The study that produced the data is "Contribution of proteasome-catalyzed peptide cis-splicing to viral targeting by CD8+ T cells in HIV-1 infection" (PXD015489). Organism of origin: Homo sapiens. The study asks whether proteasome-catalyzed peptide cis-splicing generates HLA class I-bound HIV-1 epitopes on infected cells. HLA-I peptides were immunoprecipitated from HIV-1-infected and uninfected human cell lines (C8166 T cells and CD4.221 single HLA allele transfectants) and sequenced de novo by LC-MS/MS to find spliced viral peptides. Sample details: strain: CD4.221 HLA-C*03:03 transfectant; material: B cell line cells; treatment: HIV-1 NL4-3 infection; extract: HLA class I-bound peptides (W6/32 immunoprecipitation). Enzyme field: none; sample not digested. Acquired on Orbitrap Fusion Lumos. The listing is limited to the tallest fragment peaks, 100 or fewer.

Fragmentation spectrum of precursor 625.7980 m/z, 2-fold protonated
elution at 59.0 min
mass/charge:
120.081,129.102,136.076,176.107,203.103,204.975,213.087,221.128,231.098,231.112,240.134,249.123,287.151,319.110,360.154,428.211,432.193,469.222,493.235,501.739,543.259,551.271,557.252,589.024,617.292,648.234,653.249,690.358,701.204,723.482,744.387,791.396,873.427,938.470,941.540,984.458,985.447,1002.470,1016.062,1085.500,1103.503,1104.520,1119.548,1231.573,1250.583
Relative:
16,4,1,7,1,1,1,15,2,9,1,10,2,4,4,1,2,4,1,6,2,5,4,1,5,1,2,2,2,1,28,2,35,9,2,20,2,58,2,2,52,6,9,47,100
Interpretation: FTEEKFRYM (99%)
Modified residues: none
Calculated monoisotopic mass: 1249.5801 Da
Precursor error: +1.0 ppm
Share of listed intensity explained: 67%
Bond coverage: 6 of 8
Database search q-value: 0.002
Protein's organism: Homo sapiens
Measured neutral mass: 1249.581 Da
Assignments:
469.222	y3
744.387	y5
873.427	y6
1002.470	y7
501.739	y7 2+
249.123	b2
938.470	b7
551.271	b8 2+
428.211	y6-H2O 2+
984.458	y7-H2O
985.447	y7-NH3
1085.500	y8-H2O
543.259	y8-H2O 2+
231.112	b2-H2O
360.154	b3-H2O
221.128	a2
1250.583	p
203.103	internal TE-CO
213.087	internal TE-H2O
231.098	internal TE
120.081	immonium F
136.076	immonium Y